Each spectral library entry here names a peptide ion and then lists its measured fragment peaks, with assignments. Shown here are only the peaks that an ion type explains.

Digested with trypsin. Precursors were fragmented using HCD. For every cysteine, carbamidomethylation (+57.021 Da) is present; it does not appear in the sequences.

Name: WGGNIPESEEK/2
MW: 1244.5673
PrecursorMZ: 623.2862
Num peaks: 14
129.10 15 y1-H2O
147.11 20 y1
159.09 58 immonium W
301.13 9 b3
398.14 24 b4-NH3
415.17 13 b4
492.23 17 y4
511.23 11 b5-NH3
572.22 8 PESEE internal
614.78 9 parent-NH3++
718.32 100 y6
831.41 12 y7
1002.48 15 y9
1059.50 42 y10
Confidence in the match: 90%

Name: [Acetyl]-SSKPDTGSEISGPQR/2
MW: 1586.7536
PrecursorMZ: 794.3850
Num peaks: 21
129.11 3 immonium R
175.12 11 y1
198.12 6 SK-H2O internal
216.13 34 SK internal
327.17 10 b3-H2O
442.23 2 b4
457.25 4 y4
544.29 8 y5
557.25 3 b5
622.30 6 y12++
657.37 3 y6
686.34 3 y13++
785.37 4 parent-H2O++
786.41 4 y7
873.45 3 y8
930.46 11 y9
1031.51 16 y10
1146.54 7 y11
1225.59 3 y12-H2O
1226.56 3 y12-NH3
1243.59 100 y12
Confidence in the match: 99%

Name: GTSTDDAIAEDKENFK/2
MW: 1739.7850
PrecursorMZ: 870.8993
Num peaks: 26
120.08 14 immonium F
129.10 13 y1-H2O
130.09 11 y1-NH3
131.08 9 a2
147.11 18 y1
159.08 14 b2
228.10 17 b3-H2O
294.18 11 y2
408.22 13 y3
419.14 9 STDD internal
537.27 15 y4
559.20 10 b6-H2O
630.23 17 b7-H2O
640.31 13 y11++
648.24 9 b7
665.36 20 y5
743.31 10 b8-H2O
780.39 25 y6
791.86 9 y14++
861.89 11 parent-H2O++
862.38 14 parent-NH3++
909.43 28 y7
980.47 100 y8
1093.56 35 y9
1164.60 27 y10
1279.60 16 y11
Confidence in the match: 99%

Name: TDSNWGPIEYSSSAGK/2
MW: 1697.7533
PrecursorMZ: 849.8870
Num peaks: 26
129.10 11 y1-H2O
147.11 11 y1
159.09 22 immonium W
189.09 7 a2
202.08 9 SN internal
204.13 10 y2
216.10 5 SAG internal
217.08 23 b2
275.17 5 y3
304.12 8 b3
400.15 13 b4-H2O
418.16 14 b4
449.24 14 y5
519.76 5 y10++
536.27 17 y6
576.24 10 a5
587.20 8 b5-NH3
604.23 15 b5
644.23 10 b6-NH3
699.33 23 y7
828.38 24 y8
841.38 15 parent-NH3++
1038.51 56 y10
1077.51 7 y11-H2O
1095.53 100 y11
1281.62 19 y12
Confidence in the match: 99%